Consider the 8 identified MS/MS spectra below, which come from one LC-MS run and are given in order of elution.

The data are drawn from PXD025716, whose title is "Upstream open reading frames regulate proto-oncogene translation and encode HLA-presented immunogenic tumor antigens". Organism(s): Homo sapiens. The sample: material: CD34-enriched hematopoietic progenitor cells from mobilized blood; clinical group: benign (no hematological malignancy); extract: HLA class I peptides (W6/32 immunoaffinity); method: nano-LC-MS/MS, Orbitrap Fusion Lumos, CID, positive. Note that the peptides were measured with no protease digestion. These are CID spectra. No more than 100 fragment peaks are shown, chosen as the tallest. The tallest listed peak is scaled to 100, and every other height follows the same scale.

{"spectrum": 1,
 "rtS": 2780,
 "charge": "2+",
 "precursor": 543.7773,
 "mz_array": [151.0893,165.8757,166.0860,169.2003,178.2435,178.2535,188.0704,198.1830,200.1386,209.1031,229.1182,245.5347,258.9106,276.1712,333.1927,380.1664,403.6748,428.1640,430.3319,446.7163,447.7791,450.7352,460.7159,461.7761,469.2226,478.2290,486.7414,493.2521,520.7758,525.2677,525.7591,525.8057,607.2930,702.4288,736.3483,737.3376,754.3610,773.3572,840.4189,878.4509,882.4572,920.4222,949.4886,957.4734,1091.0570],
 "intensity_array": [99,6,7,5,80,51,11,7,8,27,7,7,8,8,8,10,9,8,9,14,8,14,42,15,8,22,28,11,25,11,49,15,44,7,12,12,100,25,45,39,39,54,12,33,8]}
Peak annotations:
b2 209.1031
y2 333.1927
b4 380.1664
b5 493.2521
b6 607.2930
b7-H2O 736.3483
b7-NH3 737.3376
b7 754.3610
y7 878.4509
b8 882.4572
y8 949.4886
Match: HAGNINFKW
Match probability: 99%
Error: -0.6 ppm
Matched intensity: 29%
Bonds covered: 7 of 8
Neutral mass: 1085.540 Da
Residues whose order the peaks leave open: G3-N4

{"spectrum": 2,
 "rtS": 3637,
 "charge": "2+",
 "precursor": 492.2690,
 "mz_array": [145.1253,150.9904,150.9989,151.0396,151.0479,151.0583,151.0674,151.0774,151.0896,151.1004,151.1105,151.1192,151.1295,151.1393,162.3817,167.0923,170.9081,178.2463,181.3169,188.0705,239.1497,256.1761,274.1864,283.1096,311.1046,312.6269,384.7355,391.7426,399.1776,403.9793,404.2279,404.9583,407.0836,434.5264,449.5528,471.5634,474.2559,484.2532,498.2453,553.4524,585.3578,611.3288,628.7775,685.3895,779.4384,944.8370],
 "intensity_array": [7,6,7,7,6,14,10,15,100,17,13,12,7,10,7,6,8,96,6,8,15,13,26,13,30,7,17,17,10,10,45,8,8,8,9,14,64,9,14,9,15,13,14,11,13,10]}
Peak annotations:
y3 399.1776
y7-H2O 2+ 404.2279
y4 498.2453
b6 585.3578
y5 611.3288
b8 779.4384
Match: ASTLIVGHW
Match probability: 90%
Error: -0.2 ppm
Matched intensity: 14%
Bonds covered: 4 of 8
Neutral mass: 982.523 Da
Residues whose order the peaks leave open: A1-L4, G7-H8

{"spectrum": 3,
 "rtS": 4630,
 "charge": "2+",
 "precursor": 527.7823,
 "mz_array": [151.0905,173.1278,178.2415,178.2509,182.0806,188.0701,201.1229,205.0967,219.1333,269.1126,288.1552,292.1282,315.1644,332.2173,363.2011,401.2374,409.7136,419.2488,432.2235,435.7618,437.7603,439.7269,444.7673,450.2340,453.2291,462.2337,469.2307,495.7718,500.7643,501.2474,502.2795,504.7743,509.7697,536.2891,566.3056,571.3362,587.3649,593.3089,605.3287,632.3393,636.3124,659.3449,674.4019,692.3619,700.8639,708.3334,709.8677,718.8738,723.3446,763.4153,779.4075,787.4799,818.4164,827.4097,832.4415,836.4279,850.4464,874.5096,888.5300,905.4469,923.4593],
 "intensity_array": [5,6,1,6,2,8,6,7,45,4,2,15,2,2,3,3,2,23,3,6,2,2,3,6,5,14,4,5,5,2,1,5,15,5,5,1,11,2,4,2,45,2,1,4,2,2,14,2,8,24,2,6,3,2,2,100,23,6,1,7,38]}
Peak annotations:
y2-H2O 201.1229
y2 219.1333
internal SIS 288.1552
y3 332.2173
b3 363.2011
y4-H2O 401.2374
b7-H2O 2+ 409.7136
y4 419.2488
b4-H2O 432.2235
b4 450.2340
b8-H2O 2+ 453.2291
b8 2+ 462.2337
y5 605.3287
b5 636.3124
y6 692.3619
b6 723.3446
b7-H2O 818.4164
b7 836.4279
b8-H2O 905.4469
b8 923.4593
Match: KSFSWSISL
Match probability: 99%
Error: +0.5 ppm
Matched intensity: 59%
Bonds covered: 6 of 8
Neutral mass: 1053.550 Da
Residues whose order the peaks leave open: K1-F3
Probably mixed in: KM[Oxidation]FIGGLSW (2+), giving y1 205.0967, y2 292.1282, b4 536.2891, b5 593.3089, y6 632.3393, b7 763.4153, y7 779.4075, b8 850.4464

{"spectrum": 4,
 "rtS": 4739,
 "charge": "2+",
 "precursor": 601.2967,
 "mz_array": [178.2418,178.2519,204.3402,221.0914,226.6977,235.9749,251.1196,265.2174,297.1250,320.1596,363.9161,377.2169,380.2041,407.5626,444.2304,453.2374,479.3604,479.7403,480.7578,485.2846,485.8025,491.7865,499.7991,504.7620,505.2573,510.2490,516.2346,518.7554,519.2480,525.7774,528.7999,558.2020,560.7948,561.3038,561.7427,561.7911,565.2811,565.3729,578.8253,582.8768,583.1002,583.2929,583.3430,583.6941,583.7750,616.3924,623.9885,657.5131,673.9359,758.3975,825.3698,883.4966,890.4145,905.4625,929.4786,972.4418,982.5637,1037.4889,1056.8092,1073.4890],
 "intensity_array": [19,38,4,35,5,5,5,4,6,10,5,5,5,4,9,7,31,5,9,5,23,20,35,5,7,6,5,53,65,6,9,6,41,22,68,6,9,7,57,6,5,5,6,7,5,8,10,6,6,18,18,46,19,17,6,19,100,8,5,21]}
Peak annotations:
y2 297.1250
b3 377.2169
b7-H2O 2+ 444.2304
b7 2+ 453.2374
b8 2+ 518.7554
b6 758.3975
y6 825.3698
b7 905.4625
y7 972.4418
y8 1073.4890
Match: KTFPFHFMF
Match probability: 99%
Error: -0.1 ppm
Matched intensity: 17%
Bonds covered: 6 of 8
Neutral mass: 1200.579 Da
Residues whose order the peaks leave open: P4-H6

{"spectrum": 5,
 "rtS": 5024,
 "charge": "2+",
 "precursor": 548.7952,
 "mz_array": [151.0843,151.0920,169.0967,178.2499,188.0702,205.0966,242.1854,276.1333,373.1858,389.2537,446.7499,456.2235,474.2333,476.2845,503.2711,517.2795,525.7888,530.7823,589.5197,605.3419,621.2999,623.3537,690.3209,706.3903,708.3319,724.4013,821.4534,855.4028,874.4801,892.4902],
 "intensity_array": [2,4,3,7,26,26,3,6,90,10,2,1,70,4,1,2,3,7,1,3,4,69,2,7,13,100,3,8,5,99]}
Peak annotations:
internal PA 169.0967
y1 205.0966
b2 242.1854
y2 276.1333
y3 373.1858
b3 389.2537
b8 2+ 446.7499
y4-H2O 456.2235
y4 474.2333
b4 476.2845
b5-H2O 605.3419
y5 621.2999
b5 623.3537
y6-H2O 690.3209
b6-H2O 706.3903
y6 708.3319
b6 724.4013
b7 821.4534
y7 855.4028
b8-H2O 874.4801
b8 892.4902
Match: KLFSFTPAW
Match probability: 99%
Error: +0.5 ppm
Matched intensity: 91%
Bonds covered: 7 of 8
Neutral mass: 1095.576 Da
Residues whose order the peaks leave open: K1-L2

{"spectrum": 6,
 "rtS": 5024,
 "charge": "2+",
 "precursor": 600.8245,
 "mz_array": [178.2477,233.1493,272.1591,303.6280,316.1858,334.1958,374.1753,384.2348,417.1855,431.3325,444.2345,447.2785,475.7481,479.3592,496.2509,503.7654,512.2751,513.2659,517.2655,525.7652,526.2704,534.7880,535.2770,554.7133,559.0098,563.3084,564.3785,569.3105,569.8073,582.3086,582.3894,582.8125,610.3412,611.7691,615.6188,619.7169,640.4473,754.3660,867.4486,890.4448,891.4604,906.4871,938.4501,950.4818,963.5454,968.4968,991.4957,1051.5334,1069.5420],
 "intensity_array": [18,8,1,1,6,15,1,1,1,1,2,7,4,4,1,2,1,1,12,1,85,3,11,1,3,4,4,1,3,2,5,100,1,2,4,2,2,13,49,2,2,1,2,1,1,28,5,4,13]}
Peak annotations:
y2 233.1493
y3-H2O 316.1858
y3 334.1958
b3 444.2345
y4 447.2785
b7-H2O 2+ 475.7481
b8-H2O 2+ 526.2704
b8 2+ 535.2770
y5 610.3412
b5 754.3660
b6 867.4486
b7-H2O 950.4818
b7 968.4968
b8-H2O 1051.5334
b8 1069.5420
Match: RTWFYITTI
Match probability: 99%
Error: +0.5 ppm
Matched intensity: 56%
Bonds covered: 6 of 8
Neutral mass: 1199.634 Da
Residues whose order the peaks leave open: R1-W3

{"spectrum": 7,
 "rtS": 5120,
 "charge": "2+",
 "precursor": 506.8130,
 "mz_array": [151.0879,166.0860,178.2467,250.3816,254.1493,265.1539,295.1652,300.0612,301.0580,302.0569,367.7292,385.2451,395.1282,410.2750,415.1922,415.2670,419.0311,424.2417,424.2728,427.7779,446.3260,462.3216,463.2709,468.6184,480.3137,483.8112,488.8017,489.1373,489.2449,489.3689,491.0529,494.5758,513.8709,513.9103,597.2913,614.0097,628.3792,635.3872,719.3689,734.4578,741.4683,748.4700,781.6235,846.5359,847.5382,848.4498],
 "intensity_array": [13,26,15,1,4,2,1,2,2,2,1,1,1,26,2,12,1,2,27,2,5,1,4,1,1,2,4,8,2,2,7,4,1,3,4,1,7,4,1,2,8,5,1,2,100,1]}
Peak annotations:
y1 166.0860
b3-H2O 254.1493
y2 265.1539
b4 385.2451
b8-H2O 2+ 415.2670
b8 2+ 424.2728
y7 2+ 427.7779
b5-H2O 480.3137
y5 628.3792
b6 635.3872
y6 741.4683
b7 748.4700
b8 847.5382
Match: GTIILHIVF
Match probability: 99%
Error: -0.3 ppm
Matched intensity: 61%
Bonds covered: 6 of 8
Neutral mass: 1011.611 Da
Residues whose order the peaks leave open: G1-T2, L5-H6

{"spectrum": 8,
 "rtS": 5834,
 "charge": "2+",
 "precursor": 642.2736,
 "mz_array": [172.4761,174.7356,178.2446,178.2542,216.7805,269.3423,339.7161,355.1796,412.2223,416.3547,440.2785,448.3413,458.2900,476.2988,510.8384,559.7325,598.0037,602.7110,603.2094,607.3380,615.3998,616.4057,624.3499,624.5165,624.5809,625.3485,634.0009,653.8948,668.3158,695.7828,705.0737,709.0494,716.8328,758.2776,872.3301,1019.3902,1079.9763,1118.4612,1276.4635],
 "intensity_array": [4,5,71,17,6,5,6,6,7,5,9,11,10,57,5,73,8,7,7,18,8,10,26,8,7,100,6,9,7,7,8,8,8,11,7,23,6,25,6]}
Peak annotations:
y3 412.2223
b6 758.2776
b7 872.3301
b8 1019.3902
b9 1118.4612
Match: AM[Oxidation]FNDYNFVF
Match probability: 90%
Error: -0.2 ppm
Matched intensity: 12%
Bonds covered: 4 of 9
Neutral mass: 1282.533 Da
Residues whose order the peaks leave open: A1-Y6